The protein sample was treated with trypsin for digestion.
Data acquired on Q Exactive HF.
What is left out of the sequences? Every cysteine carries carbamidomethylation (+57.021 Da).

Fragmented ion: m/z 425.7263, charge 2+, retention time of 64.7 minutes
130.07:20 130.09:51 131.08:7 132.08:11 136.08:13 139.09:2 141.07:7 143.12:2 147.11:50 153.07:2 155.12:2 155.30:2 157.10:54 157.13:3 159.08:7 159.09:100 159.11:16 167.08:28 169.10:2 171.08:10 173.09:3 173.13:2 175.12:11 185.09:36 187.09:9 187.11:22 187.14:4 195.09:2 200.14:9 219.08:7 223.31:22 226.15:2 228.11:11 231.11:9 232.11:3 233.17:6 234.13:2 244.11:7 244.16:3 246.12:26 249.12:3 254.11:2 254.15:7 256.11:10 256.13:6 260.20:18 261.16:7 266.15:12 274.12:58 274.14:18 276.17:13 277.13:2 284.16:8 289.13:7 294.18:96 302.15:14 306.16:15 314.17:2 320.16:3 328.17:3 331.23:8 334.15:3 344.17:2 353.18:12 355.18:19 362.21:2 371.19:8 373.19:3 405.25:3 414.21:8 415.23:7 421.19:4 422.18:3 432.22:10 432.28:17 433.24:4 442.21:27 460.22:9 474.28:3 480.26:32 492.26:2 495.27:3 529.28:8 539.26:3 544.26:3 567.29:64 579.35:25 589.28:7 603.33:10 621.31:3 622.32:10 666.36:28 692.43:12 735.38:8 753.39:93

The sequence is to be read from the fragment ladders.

A precursor at m/z 425.7263 with charge 2+ means a neutral mass of 849.438 Da.

y series, read from the C-terminus, beginning at water plus a proton (19.018):
y1 147.11: +128.09 = K
y2 294.18: +147.07 = F
y3 480.26: +186.08 = W
y4 567.29: +87.03 = S
y5 666.36: +99.07 = V
y6 753.39: +87.03 = S
Step from the final y ion to the whole peptide (MH+): 97.06 = P

b ions: N-terminus first, starting mass one proton (1.007):
b2 185.09: +184.08 = a gap that could be P + S
b3 284.16: +99.07 = V
b4 371.19: +87.03 = S
Last b ion to whole peptide (MH+, less water): 461.24 = a gap (residues unknown)

With a calculated mass of 849.438 Da, PSVSWFK is the matched peptide.

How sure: 99%
Fragment assignments: y1-17 130.09 | y1 147.11 | a2 157.10 | W immonium 159.09 | int(SV-28) 159.11 | b2-18 167.08 | int(SV-18) 169.10 | b2 185.09 | int(SV) 187.11 | int(SW-28) 246.12 | int(SW-18) 256.11 | int(SVS-18) 256.13 | b3-18 266.15 | int(SW) 274.12 | int(SVS) 274.14 | y2-18 276.17 | b3 284.16 | y2 294.18 | int(WF-28) 306.16 | int(WF) 334.15 | b4-18 353.18 | int(VSW-18) 355.18 | b4 371.19 | int(VSW) 373.19 | int(SWF) 421.19 | int(SVSW) 460.22 | y3 480.26 | b5-18 539.26 | y4 567.29 | y5 666.36 | y6-18 735.38 | y6 753.39